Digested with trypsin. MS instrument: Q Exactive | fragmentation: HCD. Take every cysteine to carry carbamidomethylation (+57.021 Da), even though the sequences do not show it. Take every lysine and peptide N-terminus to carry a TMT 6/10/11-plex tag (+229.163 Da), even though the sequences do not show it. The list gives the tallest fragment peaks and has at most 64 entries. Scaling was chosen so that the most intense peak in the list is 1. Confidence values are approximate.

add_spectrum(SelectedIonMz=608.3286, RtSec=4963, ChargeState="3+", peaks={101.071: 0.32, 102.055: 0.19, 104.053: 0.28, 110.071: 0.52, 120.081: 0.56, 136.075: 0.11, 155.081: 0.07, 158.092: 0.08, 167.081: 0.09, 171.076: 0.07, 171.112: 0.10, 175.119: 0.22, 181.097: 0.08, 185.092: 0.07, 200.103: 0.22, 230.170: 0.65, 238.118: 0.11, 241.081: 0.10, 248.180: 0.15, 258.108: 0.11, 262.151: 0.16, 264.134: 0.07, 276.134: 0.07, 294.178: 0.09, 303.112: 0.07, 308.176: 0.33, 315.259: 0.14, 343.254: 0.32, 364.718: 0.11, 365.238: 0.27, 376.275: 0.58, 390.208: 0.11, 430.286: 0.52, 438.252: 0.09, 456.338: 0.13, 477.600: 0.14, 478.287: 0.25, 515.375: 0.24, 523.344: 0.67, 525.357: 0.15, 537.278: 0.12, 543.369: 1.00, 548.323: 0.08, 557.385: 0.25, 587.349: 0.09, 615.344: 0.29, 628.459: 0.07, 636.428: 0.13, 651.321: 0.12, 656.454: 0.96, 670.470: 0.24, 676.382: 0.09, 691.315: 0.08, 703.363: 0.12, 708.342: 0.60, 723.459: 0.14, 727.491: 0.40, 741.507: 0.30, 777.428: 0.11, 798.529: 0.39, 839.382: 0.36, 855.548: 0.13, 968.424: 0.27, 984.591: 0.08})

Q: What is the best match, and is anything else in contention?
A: LSILAQEMGNFQSR - secure

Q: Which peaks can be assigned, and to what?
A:
mz,ion
543.369,b3
656.454,b4
230.170,intact tag
708.342,y6
120.081,immonium F
430.286,b2
727.491,b5
839.382,y7
101.071,immonium Q
343.254,b1
104.053,immonium M
968.424,y8
515.375,a3
175.119,y1
200.103,internal AQ
102.055,immonium E
262.151,y2
525.357,b3-H2O
315.259,a1
855.548,b6
651.321,y5
537.278,y4
258.108,internal QE
390.208,y3
691.315,y6-NH3
158.092,y1-NH3
984.591,b7
628.459,a4
303.112,internal MGN
276.134,internal FQ

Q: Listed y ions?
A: y1, y2, y3, y4, y5, y6, y7 and y8.

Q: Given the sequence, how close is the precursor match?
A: The theoretical m/z is 608.3276, which gives an error of +1.6 ppm.